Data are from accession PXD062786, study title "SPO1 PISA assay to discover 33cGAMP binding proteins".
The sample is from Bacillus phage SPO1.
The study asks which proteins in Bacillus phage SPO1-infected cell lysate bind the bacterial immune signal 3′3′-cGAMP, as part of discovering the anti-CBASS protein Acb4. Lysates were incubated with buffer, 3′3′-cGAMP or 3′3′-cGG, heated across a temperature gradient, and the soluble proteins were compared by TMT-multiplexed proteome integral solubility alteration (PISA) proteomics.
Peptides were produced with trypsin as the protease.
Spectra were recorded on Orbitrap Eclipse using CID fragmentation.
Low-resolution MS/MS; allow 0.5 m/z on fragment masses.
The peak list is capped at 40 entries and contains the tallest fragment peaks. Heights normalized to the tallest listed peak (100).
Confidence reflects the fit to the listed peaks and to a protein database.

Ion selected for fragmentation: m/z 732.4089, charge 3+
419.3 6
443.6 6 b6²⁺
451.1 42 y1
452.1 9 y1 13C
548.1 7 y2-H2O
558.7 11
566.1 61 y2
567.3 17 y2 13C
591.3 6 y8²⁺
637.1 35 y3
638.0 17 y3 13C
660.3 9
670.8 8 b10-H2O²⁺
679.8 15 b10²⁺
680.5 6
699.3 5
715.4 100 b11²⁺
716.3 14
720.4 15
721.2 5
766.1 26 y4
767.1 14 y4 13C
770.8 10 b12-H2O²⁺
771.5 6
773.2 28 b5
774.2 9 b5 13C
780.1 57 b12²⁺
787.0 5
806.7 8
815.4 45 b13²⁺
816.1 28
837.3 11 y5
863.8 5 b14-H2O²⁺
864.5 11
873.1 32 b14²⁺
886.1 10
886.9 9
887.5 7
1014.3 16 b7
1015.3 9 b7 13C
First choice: [TMTpro]-NIGAILQTDQAEADK[TMTpro], probability 99%
Formula: C82[13C]14H161N21[15N]4O32; Mass error: -1.9 ppm